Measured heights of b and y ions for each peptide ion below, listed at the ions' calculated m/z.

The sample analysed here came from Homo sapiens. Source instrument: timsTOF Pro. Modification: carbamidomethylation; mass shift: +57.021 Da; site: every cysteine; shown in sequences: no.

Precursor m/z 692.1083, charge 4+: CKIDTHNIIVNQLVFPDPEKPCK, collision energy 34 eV
289.133 21 b2
307.143 24 y2
378.179 26 b6^2+
379.697 22 y6^2+
402.217 18 b3
404.196 45 y3
435.200 32 b7^2+
437.210 9 y7^2+
485.737 30 y8^2+
491.742 41 b8^2+
517.244 31 b4
532.291 12 y4
548.284 59 b9^2+
559.271 39 y9^2+
597.819 66 b10^2+
608.805 25 y10^2+
618.292 4 b5
654.840 49 b11^2+
661.334 10 y5
718.869 85 b12^2+
755.350 11 b6
758.387 100 y6
775.411 68 b13^2+
824.946 9 b14^2+
869.393 18 b7
873.413 27 y7
970.466 45 y8
982.477 4 b8
1006.038 18 y17^2+
1095.562 12 b9
1117.535 21 y9
1117.567 9 b19^2+
1194.630 23 b10
1216.603 18 y10
1308.673 4 b11

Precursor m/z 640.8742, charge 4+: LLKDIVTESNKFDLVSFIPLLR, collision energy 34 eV
227.175 53 b2
288.203 52 y2
306.216 44 y5^2+
401.287 89 y3
498.340 100 y4
583.381 54 b5
611.424 42 y5
682.450 39 b6
752.406 44 b13^2+
758.492 23 y6
808.948 60 b14^2+
845.524 89 y7
912.540 42 b8
975.533 21 b17^2+

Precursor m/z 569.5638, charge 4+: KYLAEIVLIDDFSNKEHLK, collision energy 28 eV
260.197 17 y2
397.256 10 y3
476.287 11 b4
501.772 11 y8^2+
526.298 12 y4
559.285 33 y9^2+
605.329 100 b5
616.799 31 y10^2+
673.341 47 y11^2+
718.413 45 b6
729.883 39 y12^2+
768.436 11 y6
779.417 25 y13^2+
817.482 23 b7
855.468 20 y7
1002.537 6 y8
1117.564 5 y9
1232.591 16 y10

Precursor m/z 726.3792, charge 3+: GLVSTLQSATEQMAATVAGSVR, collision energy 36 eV
270.181 28 b3
357.213 40 b4
361.219 31 y3
418.241 39 y4
458.261 34 b5
489.278 100 y5
571.345 35 b6
588.346 49 y6
689.394 47 y7
696.351 54 y14^2+
699.404 17 b7
760.431 10 y8
786.436 9 b8
803.896 49 y16^2+
831.468 43 y9
857.473 9 b9
962.509 50 y10
1090.567 48 y11
1215.622 18 b12

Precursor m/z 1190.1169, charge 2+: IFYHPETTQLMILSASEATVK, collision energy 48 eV
246.181 70 y2
418.266 30 y4
547.309 100 y5
561.282 81 b4
634.341 45 y6
658.335 46 b5
705.378 73 y7
787.377 14 b6
792.410 93 y8
888.425 14 b7
905.494 64 y9
989.473 66 b8
1117.531 54 b9
1149.618 14 y11

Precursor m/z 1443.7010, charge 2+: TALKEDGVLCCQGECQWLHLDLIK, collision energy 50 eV
373.281 90 y3
414.271 37 b4
601.392 61 y5
658.341 50 b6
738.451 16 y6
814.430 100 b8
927.515 91 b9
1087.545 36 b10
1247.576 33 b11